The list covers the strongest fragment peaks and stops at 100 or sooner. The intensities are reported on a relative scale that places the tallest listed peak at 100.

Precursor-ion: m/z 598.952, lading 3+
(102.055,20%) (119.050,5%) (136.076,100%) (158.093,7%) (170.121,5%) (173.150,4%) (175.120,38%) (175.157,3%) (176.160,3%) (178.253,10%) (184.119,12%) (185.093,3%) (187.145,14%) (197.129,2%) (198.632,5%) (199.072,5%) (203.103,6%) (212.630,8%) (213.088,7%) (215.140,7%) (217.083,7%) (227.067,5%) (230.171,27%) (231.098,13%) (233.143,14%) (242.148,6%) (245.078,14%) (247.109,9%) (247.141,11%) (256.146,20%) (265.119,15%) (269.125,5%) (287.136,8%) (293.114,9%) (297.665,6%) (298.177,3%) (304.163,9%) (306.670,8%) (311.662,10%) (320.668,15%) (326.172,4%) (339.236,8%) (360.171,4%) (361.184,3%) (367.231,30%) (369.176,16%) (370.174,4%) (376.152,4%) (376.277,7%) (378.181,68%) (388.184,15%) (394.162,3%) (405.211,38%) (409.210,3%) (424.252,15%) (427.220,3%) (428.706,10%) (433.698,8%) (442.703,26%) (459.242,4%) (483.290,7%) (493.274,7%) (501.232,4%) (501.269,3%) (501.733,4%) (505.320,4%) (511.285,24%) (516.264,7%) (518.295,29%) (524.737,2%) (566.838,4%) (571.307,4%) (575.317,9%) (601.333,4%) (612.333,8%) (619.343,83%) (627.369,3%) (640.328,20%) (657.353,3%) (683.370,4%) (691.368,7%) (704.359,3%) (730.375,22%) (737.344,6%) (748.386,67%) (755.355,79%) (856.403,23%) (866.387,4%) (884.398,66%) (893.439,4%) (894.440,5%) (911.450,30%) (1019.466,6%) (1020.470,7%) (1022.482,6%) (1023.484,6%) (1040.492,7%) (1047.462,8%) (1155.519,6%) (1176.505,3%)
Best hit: [TMT6plex]-HGSEDEYETLTER
P(correct): 99%
Mods: a TMT 6/10/11-plex tag on the N-terminus
Elemental formula: C72[13C]4H116N19[15N]O30
Share of listed intensity explained: 86%
Species: Desulfitobacterium hafniense
Stretches of unproven order: none
Fragment annotation: 175.120 is y1 | 304.163 is y2 | 405.211 is y3 | 518.295 is y4 | 619.343 is y5 | 748.386 is y6 | 911.450 is y7 | 1040.492 is y8 | 1155.519 is y9 | 367.231 is b1 | 184.119 is b1++ | 424.252 is b2 | 212.630 is b2++ | 511.285 is b3 | 256.146 is b3++ | 640.328 is b4 | 320.668 is b4++ | 755.355 is b5 | 378.181 is b5++ | 884.398 is b6 | 442.703 is b6++ | 1047.462 is b7 | 1176.505 is b8 | 158.093 is y1-NH3 | 287.136 is y2-NH3 | 388.184 is y3-NH3 | 501.269 is y4-NH3 | 601.333 is y5-H2O | 730.375 is y6-H2O | 893.439 is y7-H2O | 1022.482 is y8-H2O | 493.274 is b3-H2O | 247.141 is b3-H2O++ | 311.662 is b4-H2O++ | 737.344 is b5-H2O | 369.176 is b5-H2O++ | 866.387 is b6-H2O | 433.698 is b6-H2O++ | 339.236 is a1 | 483.290 is a3 | 612.333 is a4 | 856.403 is a6 | 1019.466 is a7 | 187.145 is TL-CO internal | 197.129 is TL-H2O internal | 199.072 is SE-H2O internal | 203.103 is ET-CO internal | 213.088 is ET-H2O internal | 215.140 is TL internal | 217.083 is SE internal | 227.067 is ED-H2O internal | 231.098 is ET internal | 245.078 is ED internal | 265.119 is EY-CO internal | 293.114 is EY internal | 376.152 is YET-H2O internal | 394.162 is YET internal | 102.055 is imm. E | 136.076 is imm. Y | 230.171 is whole tag | 894.440 is y7-H2O isotope | 1020.470 is a7 isotope | 1023.484 is y8-H2O isotope

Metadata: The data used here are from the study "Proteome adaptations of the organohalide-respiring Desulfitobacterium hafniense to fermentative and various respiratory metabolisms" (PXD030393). This one is from Desulfitobacterium hafniense DCB-2. Experimental condition: strain: DCB-2; material: cells; extract: OFF-Gel peptide fraction; fraction: 01. enzyme=trypsin. Recorded with HCD fragmentation (instrument: Orbitrap Fusion Lumos).